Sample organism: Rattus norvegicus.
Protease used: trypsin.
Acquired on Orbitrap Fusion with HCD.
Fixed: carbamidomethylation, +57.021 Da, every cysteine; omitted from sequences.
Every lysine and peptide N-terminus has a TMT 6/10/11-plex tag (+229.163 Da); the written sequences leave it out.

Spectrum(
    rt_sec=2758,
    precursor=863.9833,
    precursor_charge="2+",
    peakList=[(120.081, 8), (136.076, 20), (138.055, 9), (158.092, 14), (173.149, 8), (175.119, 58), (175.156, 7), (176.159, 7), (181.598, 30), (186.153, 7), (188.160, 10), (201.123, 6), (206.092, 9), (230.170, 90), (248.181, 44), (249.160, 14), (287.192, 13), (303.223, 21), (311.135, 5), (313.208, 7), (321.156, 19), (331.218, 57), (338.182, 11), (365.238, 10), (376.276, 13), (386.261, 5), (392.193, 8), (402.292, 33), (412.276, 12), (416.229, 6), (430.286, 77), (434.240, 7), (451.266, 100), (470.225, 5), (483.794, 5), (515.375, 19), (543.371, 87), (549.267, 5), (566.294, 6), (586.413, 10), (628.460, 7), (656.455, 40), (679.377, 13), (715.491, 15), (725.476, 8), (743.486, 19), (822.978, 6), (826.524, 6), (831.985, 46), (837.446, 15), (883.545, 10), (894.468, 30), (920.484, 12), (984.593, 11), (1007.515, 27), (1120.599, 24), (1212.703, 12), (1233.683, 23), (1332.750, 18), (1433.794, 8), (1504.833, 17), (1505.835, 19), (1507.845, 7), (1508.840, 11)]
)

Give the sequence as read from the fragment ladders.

The 2+ precursor ion, m/z 863.9833, has neutral mass 1725.952 Da.

We read the y series from the C-terminus, starting from water plus a proton (19.018):
y1 175.119: +156.101 = R
y2 338.182: +163.063 = Y
y3 451.266: +113.084 = L/I
y4 566.294: +115.028 = D
y5 679.377: +113.083 = L/I
y7 837.446: +158.069 = possibly A + S, or G + T
From the last y ion to the whole peptide (MH+): 889.51 = an open gap

b series (read from the N-terminus; start 1.007, a proton):
b1 331.218: +330.211 = T with the terminal +229.16
b2 430.286: +99.068 = V
b3 543.371: +113.085 = L/I
b4 656.455: +113.084 = L/I
b5 743.486: +87.031 = S

Between the cleavages of b 743.486 and y 837.446, by the precursor mass: 147.03 = M(+15.99)

What the steps support is TVLLSM(+15.99)[gap 158.069]LDLYR; they leave the rest open. Any L could be I.

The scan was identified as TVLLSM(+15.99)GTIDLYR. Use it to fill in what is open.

- GT: calculated 158.069, observed 158.069
Total: 1725.954 Da calculated, 1725.952 Da from the precursor.

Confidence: 99%
Assigned peaks: y1 (175.119), y2 (338.182), y3 (451.266), y4 (566.294), y5 (679.377), y7 (837.446), b1 (331.218), b2 (430.286), b3 (543.371), b4 (656.455), b5 (743.486), y1-NH3 (158.092), y2-NH3 (321.156), y3-NH3 (434.240), y4-NH3 (549.267), y8-CH4SO (920.484), y9-CH4SO (1007.515), y10-CH4SO (1120.599), y11-CH4SO (1233.683), y12-CH4SO (1332.750), b2-H2O (412.276), b5-H2O (725.476), b6-CH4SO (826.524), b7-CH4SO (883.545), b8-CH4SO (984.593), b10-CH4SO (1212.703), a1 (303.223), a2 (402.292), a3 (515.375), a4 (628.460), a5 (715.491), precursor-CH4SO++ (831.985), int LS (201.123), imm. Y (136.076), whole tag (230.170)